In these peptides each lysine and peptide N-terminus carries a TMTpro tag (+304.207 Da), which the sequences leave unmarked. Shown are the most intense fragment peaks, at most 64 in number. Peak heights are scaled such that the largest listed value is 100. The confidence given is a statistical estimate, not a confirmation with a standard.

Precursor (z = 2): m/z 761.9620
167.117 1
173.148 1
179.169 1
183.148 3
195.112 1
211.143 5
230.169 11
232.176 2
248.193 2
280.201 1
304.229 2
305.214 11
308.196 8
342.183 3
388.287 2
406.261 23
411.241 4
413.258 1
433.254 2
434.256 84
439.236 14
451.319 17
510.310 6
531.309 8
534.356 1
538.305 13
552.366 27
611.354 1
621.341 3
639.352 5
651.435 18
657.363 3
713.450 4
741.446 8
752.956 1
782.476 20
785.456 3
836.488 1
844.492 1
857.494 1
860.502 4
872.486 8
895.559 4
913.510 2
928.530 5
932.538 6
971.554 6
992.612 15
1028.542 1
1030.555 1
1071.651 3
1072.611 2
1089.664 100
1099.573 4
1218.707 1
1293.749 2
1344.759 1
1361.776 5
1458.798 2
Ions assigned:
451.32  y1
552.37  y2
651.44  y3
782.48  y4
895.56  y5
992.61  y6
1089.66  y7
434.26  b1
531.31  b2
741.45  b4
872.49  b5
971.55  b6
1072.61  b7
534.36  y2-H2O
1071.65  y7-H2O
406.26  a1
713.45  a4
844.49  a5
752.96  p-H2O++
167.12  PP-CO internal
183.15  PI-CO internal
195.11  PP internal
211.14  PI internal
308.20  PPI internal
342.18  PIM internal
439.24  PPIM internal
538.31  PPIMV internal
639.35  PPIMVT internal
305.21  intact tag
Candidate peptides:
1. EPPIMVTK | 99%
Elemental formula: C57[13C]14H121N11[15N]4O18S
Precursor mass error: +0.6 ppm
Matched intensity: 84%
Organism: Mus musculus
Order not fixed by the main ion series: none

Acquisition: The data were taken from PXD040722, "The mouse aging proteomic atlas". Species: Mus musculus. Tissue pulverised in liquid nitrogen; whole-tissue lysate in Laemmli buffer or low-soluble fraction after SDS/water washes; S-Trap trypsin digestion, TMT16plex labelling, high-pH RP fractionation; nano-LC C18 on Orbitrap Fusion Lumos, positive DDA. Conditions of this sample: strain: C57BL/6J; genotype: wild type; mixed in run: ages 6, 15, 24 and 30 months. Enzymatic digestion was performed using trypsin. Spectrometer: Orbitrap Fusion Lumos.